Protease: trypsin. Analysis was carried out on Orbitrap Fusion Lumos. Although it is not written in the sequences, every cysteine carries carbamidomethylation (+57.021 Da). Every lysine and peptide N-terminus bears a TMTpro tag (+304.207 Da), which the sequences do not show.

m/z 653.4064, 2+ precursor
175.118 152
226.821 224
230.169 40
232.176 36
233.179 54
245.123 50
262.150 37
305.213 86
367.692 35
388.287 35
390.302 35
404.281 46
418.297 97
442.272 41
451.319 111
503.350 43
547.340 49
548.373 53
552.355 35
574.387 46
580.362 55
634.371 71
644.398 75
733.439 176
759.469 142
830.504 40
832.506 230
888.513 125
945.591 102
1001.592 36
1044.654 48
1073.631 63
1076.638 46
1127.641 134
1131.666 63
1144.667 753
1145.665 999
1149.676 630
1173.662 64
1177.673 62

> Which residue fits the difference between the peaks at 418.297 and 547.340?
Gap of 129.043 observed, consistent with residue mass 129.043 for glutamate (E).

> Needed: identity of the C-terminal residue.
It is arginine (R).

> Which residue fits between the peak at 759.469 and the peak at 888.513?
The two peaks differ by 129.044; this matches glutamate (E), residue mass 129.043.

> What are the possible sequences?
LESVVIVSR
Reliability: 99%

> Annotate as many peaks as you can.
y1 at 175.118, y2-NH3 at 245.123, y2 at 262.150, cleaved tag at 305.213, a1 at 390.302, b1 at 418.297, b2 at 547.340, b3 at 634.371, parent-H2O²⁺ at 644.398, b4 at 733.439, y7 at 759.469, b5 at 832.506, y8 at 888.513, b6 at 945.591, b7 at 1044.654

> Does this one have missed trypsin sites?
Count: 0.

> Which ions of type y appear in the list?
y1, y2, y7 and y8.